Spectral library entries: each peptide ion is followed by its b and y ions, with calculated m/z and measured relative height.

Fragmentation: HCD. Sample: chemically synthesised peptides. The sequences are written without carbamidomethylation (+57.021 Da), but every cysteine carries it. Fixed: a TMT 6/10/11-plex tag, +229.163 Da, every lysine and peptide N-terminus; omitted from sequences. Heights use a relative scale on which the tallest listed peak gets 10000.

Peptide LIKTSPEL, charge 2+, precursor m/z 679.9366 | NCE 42
132.102	200 "y1",
261.145	300 "y2",
343.254	10000 "b1",
358.197	2400 "y3",
445.229	400 "y4",
456.338	6001 "b2",
457.826	3799 "b4++",
501.342	5801 "b5++",
549.868	200 "b6++",
614.389	2400 "b7++",
813.596	900 "b3",
903.535	1801 "y6",
914.644	600 "b4",
1001.676	300 "b5",
1016.619	1300 "y7"

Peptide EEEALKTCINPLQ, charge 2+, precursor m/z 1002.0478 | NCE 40
147.076	3501 "y1",
260.160	2100 "y2",
357.213	2000 "y3",
359.213	10000 "b1",
488.255	2800 "b2",
579.842	3401 "b6++",
617.298	3999 "b3",
630.366	2200 "b7++",
688.335	5400 "b4",
710.381	6299 "b8++",
766.923	1899 "b9++",
801.419	4700 "b5",
823.945	9502 "b10++",
872.471	1200 "b11++",
1158.677	1500 "b6",
1202.677	500 "y8",
1259.725	1100 "b7",
1419.755	700 "b8"

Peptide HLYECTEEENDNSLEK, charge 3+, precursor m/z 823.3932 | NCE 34
367.229	3799 "b1",
376.276	6401 "y1",
386.713	3101 "b4++",
466.729	2000 "b5++",
480.313	4600 "b2",
505.318	10000 "y2",
581.774	2000 "b7++",
618.402	4500 "y3",
643.377	3501 "b3",
646.295	1899 "b8++",
705.434	4800 "y4",
772.419	5801 "b4",
819.477	2300 "y5",
825.351	1000 "b11++",
932.450	2700 "b5",
934.504	2100 "y6",
1033.497	1600 "b6",
1048.547	1600 "y7",
1162.540	2000 "b7",
1177.590	800 "y8",
1291.583	1500 "b8",
1420.625	900 "b9"

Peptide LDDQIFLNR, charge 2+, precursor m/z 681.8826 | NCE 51
175.119	3799 "y1",
289.162	600 "y2",
343.254	1500 "b1",
402.246	500 "y3",
458.281	2800 "b2",
549.314	400 "y4",
573.308	10000 "b3",
662.398	200 "y5",
701.367	4500 "b4",
790.457	500 "y6",
814.451	400 "b5",
905.484	200 "y7"

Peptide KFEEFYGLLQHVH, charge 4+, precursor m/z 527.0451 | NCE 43
156.077	3201 "y1",
196.606	100 "y3++",
255.145	1400 "y2",
294.218	400 "b1++",
317.177	100 "y5++",
367.752	600 "b2++",
392.204	1100 "y3",
432.273	3101 "b3++",
496.794	10000 "b4++",
520.263	300 "y4",
570.329	5200 "b5++",
587.428	300 "b1",
633.347	700 "y5",
651.860	1801 "b6++",
680.371	3899 "b7++",
736.913	400 "b8++",
803.452	300 "y7",
863.539	200 "b3",
992.582	400 "b4",
1139.650	200 "b5",
1359.735	200 "b7"

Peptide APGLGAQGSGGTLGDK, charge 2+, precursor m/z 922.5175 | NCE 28
301.207	7002 "b1",
376.276	6001 "y1",
398.260	200 "b2",
455.282	400 "b3",
491.303	300 "y2",
548.324	1100 "y3",
568.366	1200 "b4",
625.387	400 "b5",
661.408	400 "y4",
696.424	500 "b6",
762.456	200 "y5",
772.418	10000 "y15++",
819.477	200 "y6",
824.483	600 "b7",
876.499	400 "y7",
881.504	200 "b8",
963.531	200 "y8",
968.536	200 "b9",
1020.552	600 "y9",
1148.611	200 "y10",
1219.648	100 "y11",
1276.669	300 "y12",
1468.759	200 "b15",
1543.828	200 "y15"

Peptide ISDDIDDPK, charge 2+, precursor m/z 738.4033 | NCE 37
343.254	1100 "b1",
376.276	800 "y1",
430.286	300 "b2",
473.328	10000 "y2",
545.313	1200 "b3",
588.355	700 "y3",
660.340	2000 "b4",
703.382	200 "y4",
773.424	300 "b5",
816.466	300 "y5",
888.451	1300 "b6",
931.493	400 "y6",
1003.478	4099 "b7",
1133.552	300 "y8"